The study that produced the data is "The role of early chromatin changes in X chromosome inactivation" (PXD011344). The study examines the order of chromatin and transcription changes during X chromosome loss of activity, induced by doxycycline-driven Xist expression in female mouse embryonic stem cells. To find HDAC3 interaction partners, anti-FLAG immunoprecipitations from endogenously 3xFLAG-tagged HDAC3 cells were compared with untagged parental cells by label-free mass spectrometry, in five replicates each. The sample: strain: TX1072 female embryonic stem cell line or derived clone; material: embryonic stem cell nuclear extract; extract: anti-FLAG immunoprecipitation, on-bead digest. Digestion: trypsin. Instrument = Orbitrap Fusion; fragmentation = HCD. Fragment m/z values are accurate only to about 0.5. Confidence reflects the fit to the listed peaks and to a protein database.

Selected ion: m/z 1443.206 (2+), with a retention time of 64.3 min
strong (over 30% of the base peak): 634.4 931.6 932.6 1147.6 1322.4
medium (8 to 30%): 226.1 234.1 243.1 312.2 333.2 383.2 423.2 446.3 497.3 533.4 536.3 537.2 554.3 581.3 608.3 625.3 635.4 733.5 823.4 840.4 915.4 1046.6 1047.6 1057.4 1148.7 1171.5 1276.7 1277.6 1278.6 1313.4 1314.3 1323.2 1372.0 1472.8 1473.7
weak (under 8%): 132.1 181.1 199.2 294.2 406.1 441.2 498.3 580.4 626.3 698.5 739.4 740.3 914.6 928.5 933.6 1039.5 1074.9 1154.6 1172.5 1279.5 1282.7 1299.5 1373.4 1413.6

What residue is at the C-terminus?
K (lysine).

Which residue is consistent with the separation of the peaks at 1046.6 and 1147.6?
It works out to 101.0, which fits threonine (T) (residue mass 101.0).

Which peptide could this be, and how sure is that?
NQPTLANTSENENPVETDPTVTSLVSK
How sure: confident
Runners-up: none found

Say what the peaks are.
y9+ 931.6; y6+ 634.4; y25++ 1322.4; y9+ iso1 932.6; y11+ 1147.6; y10+ 1046.6; y12+ 1276.7; b2+ 243.1; y14+ 1472.8; y5+ 533.4; b6+ 625.3; y11+ iso1 1148.7; y2+ 234.1; y6+ iso1 635.4; y10+ iso1 1047.6; y17++ 915.4; y3+ 333.2; b5-H2O+ 536.3; y14+ iso1 1473.7; y12+ iso1 1277.6; b5+ 554.3; y4+ 446.3; a3+ 312.2; b6-NH3+ 608.3; y7+ 733.5; b8+ 840.4; b4-H2O+ 423.2; b8-NH3+ 823.4; b2-NH3+ 226.1; b7+ 739.4; b13+ 1413.6; b4+ 441.2; b12+ 1299.5; y9-NH3+ 914.6; b6+ iso1 626.3; b10-NH3+ 1039.5; b12-NH3+ 1282.7

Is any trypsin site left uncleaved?
No.

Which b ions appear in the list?
b2, b4, b5, b6, b7, b8, b12 and b13.

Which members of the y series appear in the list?
y2, y3, y4, y5, y6, y7, y9, y10, y11, y12, y14, y17 and y25.

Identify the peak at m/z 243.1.
m/z 243.1 is labelled b2+, which refers to the first 2 residues (NQ), charge 1+.